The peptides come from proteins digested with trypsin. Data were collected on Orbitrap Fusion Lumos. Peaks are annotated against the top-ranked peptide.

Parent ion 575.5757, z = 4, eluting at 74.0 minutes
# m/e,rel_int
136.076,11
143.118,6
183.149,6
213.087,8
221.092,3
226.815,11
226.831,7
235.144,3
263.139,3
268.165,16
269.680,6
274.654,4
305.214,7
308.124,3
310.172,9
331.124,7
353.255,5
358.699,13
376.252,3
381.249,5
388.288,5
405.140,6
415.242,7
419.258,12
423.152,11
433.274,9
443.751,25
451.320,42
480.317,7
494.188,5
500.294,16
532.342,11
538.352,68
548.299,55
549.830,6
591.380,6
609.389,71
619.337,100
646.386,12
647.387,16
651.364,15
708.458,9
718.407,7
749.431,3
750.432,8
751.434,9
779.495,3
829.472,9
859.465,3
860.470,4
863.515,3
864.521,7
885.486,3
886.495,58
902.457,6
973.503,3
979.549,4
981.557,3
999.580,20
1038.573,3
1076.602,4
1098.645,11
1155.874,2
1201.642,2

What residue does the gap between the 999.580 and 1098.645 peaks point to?
The residue matching the gap of 99.065 is valine (V), residue mass 99.068.

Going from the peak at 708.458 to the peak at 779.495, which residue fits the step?
Difference 71.037, in line with alanine (A) (residue mass 71.037).

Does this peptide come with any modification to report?
Yes, record a TMTpro tag on the N-terminus and a TMTpro tag on K17.

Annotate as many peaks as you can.
Y immonium = 136.076, internal YG = 221.092, internal VY-CO = 235.144, internal VY = 263.139, internal PLG = 268.165, y2^2+ = 269.680, intact tag = 305.214, internal YGS = 308.124, internal GSDA = 331.124, y5-H2O^2+ = 381.249, b1 = 419.258, internal YGSD = 423.152, y1 = 451.320, internal PLGIV = 480.317, y2 = 538.352, b2 = 548.299, y3-H2O = 591.380, y3 = 609.389, b3 = 619.337, y4 = 708.458, y5 = 779.495, b5 = 829.472, b6 = 886.495, y7 = 981.557, b7 = 999.580, y8 = 1038.573, b8 = 1098.645, y9 = 1201.642

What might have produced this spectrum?
[TMTpro]-NEAPLGIVYGSDAVASK[TMTpro]
Reliability: near certain